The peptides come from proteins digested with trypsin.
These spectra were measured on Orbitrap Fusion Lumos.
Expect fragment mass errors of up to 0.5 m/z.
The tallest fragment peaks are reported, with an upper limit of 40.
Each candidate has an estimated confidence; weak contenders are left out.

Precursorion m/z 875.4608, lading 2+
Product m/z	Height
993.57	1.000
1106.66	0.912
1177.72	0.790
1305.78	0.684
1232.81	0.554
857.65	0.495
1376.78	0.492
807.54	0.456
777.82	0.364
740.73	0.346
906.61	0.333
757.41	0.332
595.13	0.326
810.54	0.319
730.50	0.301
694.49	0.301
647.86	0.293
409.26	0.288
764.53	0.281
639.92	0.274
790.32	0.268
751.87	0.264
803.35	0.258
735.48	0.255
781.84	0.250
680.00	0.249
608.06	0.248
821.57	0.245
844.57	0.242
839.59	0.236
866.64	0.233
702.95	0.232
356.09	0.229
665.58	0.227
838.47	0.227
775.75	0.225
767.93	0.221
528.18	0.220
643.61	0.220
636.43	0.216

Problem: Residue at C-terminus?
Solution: Arginine [R].

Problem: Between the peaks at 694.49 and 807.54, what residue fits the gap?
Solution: The interval measures 113.05 and matches leucine or isoleucine (L/I), residue mass 113.08.

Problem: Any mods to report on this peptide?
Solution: The answer is no.

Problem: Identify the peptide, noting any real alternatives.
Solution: SAGGTAQALSVLVADYAR
Confidence: firm

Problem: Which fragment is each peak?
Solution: 993.57 (y9), 1106.66 (y10), 1177.72 (y11), 1305.78 (y12), 1376.78 (y13), 807.54 (y7), 906.61 (y8), 757.41 (b9), 595.13 (y5), 694.49 (y6), 409.26 (y3), 680.00 (y13-H2O 2+), 844.57 (b10), 866.64 (p-H2O 2+), 356.09 (b5-H2O), 767.93 (y15 2+)

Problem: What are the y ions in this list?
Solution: y3, y5, y6, y7, y8, y9, y10, y11, y12, y13 and y15.

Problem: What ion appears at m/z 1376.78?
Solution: Assignment for m/z 1376.78: y13, i.e. the last 13 residues (AQALSVLVADYAR), charge 1+.

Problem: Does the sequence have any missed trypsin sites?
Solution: No.

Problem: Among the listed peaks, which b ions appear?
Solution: b9 and b10.